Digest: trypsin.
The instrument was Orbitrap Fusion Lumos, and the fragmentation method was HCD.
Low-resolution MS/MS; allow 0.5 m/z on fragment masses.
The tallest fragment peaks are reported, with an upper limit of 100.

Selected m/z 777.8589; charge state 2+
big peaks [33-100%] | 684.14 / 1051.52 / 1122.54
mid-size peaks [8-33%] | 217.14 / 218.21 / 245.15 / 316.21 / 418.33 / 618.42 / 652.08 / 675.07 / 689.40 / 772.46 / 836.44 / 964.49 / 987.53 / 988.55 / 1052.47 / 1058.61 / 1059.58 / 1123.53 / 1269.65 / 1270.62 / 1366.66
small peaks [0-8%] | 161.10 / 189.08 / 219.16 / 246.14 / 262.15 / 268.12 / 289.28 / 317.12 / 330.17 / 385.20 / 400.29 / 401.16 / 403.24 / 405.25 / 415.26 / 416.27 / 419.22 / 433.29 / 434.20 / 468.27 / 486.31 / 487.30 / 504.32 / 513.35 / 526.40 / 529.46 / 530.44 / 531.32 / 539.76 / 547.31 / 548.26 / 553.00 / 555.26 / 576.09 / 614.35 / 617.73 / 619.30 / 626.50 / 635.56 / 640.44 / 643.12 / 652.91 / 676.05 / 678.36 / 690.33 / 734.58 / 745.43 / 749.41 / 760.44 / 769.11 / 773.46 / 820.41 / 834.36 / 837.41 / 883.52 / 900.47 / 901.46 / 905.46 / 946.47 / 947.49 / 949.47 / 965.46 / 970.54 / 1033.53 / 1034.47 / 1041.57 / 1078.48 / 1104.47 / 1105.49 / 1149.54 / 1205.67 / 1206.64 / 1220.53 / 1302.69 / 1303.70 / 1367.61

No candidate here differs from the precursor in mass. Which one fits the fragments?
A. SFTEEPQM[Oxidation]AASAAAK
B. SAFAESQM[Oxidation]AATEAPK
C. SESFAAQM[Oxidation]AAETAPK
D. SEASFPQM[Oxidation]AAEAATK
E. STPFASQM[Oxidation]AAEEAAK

STPFASQM[Oxidation]AAEEAAK, listed as E. Per candidate, the matched b and y ions number 3 for A, 2 for B, 8 for C, 6 for D and 19 for E.

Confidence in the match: 99%
Explained peaks:
| m/z | ion |
|---|---|
| 161.10 | a2 |
| 189.08 | b2 |
| 218.21 | y2 |
| 268.12 | b3-H2O |
| 289.28 | y3 |
| 400.29 | y4-H2O |
| 401.16 | y4-NH3 |
| 415.26 | b4-H2O |
| 418.33 | y4 |
| 419.22 | y4 iso1 |
| 433.29 | b4 |
| 486.31 | b5-H2O |
| 504.32 | b5 |
| 547.31 | y5 |
| 548.26 | y5 iso1 |
| 618.42 | y6 |
| 619.30 | y6 iso1 |
| 675.07 | y13-H2O^2 |
| 684.14 | y13^2 |
| 689.40 | y7 |
| 690.33 | y7 iso1 |
| 836.44 | y8 |
| 837.41 | y8 iso1 |
| 946.47 | y9-H2O |
| 947.49 | y9-NH3 |
| 964.49 | y9 |
| 965.46 | y9 iso1 |
| 1033.53 | y10-H2O |
| 1051.52 | y10 |
| 1052.47 | y10 iso1 |
| 1104.47 | y11-H2O |
| 1105.49 | y11-NH3 |
| 1122.54 | y11 |
| 1123.53 | y11 iso1 |
| 1269.65 | y12 |
| 1270.62 | y12 iso1 |
| 1366.66 | y13 |
| 1367.61 | y13 iso1 |